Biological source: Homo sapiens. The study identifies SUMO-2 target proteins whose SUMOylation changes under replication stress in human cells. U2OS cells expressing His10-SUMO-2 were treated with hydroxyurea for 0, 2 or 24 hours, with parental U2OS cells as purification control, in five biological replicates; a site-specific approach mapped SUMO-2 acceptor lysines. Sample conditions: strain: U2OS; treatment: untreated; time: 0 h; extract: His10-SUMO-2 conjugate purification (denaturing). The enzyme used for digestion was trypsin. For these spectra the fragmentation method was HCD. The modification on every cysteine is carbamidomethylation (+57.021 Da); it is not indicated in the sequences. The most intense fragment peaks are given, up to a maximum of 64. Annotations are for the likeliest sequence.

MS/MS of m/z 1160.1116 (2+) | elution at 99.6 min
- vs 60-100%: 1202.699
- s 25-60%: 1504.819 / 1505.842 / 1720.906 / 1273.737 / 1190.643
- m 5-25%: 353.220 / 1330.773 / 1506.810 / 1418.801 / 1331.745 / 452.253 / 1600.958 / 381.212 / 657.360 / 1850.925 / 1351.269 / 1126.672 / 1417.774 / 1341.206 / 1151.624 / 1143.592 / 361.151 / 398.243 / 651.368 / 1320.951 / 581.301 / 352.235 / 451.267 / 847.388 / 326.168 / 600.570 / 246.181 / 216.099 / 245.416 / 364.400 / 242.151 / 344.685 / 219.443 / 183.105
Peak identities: 246.18 (y2 +VK), 651.37 (y5 +YEL), 1202.70 (y10), 1273.74 (y11 +A), 1330.77 (y12 +G), 1417.77 (y13 +S), 1504.82 (y14 +S), 1720.91 (y16 +SE), 242.15 (b2 +QL), 398.24 (b4 +GV), 657.36 (y12-NH3++), 381.21 (b4-NH3), 451.27 (b5-H2O), 452.25 (b5-NH3), 581.30 (b6-NH3), 216.10 (int SGA), 326.17 (int PID)
Hits:
- QLGVAESESSGAPIDLLYELVK with an M+1 precursor - probable
Modifications: none
Elemental formula: C103H168N24O36
Matched intensity: 52%
Backbone bonds with an ion: 10 of 21
Source protein: Protein Wiz (WIZ, O95785)
Species: Homo sapiens